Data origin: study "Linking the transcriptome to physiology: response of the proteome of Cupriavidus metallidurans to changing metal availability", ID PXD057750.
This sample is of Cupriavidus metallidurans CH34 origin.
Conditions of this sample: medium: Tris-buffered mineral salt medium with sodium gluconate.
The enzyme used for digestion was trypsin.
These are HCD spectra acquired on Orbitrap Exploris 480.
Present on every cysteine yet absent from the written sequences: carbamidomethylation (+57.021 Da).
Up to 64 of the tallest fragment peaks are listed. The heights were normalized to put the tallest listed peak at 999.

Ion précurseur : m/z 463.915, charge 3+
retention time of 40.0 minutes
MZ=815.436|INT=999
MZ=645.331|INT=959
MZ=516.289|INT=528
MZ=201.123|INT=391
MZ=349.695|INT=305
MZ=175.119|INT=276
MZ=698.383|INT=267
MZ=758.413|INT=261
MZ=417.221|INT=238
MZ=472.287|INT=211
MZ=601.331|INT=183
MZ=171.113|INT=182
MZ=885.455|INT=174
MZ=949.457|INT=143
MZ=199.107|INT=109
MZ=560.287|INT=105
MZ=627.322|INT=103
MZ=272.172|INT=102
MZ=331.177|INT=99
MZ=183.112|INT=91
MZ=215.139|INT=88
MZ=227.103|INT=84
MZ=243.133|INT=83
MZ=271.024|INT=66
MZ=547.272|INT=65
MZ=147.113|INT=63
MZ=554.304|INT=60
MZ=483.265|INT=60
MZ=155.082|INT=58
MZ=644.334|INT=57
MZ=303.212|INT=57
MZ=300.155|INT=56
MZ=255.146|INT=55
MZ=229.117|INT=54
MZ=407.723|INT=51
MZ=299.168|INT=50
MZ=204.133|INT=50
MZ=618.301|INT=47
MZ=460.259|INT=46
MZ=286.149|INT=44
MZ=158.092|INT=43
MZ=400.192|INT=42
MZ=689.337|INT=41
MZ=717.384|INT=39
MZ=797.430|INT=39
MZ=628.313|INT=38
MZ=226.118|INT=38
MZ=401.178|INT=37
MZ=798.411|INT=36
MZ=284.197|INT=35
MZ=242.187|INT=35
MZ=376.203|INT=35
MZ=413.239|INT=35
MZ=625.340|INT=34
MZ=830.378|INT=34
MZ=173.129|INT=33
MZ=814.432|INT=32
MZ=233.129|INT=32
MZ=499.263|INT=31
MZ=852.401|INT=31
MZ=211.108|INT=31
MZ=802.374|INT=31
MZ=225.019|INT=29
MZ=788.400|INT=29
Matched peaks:
* 158.092 = y1-NH3
* 175.119 = y1
* 255.146 = y2-NH3
* 272.172 = y2
* 413.239 = b9-H2O^2
* 483.265 = y4-CH4SO
* 547.272 = y4
* 554.304 = y5-CH4SO
* 618.301 = y5
* 625.340 = y6-CH4SO
* 689.337 = y6
* 788.400 = y7-CH4SO
* 852.401 = y7
* 885.455 = y8-CH4SO
* 949.457 = y8
Rank 1: AGALKPYAAM[Oxidation]QPR
Conf.: strong, 90%
PTMs: oxidation on M10
Molecular formula: C61H100N18O17S
Theoretical neutral mass: 1388.7235 Da
Explained intensity: 15%
Cleavages seen: 7 of 12
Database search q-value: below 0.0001
Protein match: Extra-cytoplasmic Solute Receptor (bug, Q1LS60)
Stretches of unproven order: A1-K5, M10-Q11
Probably mixed in: LGIEVNQR [z=2] - b2 171.113, b3 284.197, y3 417.221, y4 516.289, y5 645.331, y6 758.413, y7 815.436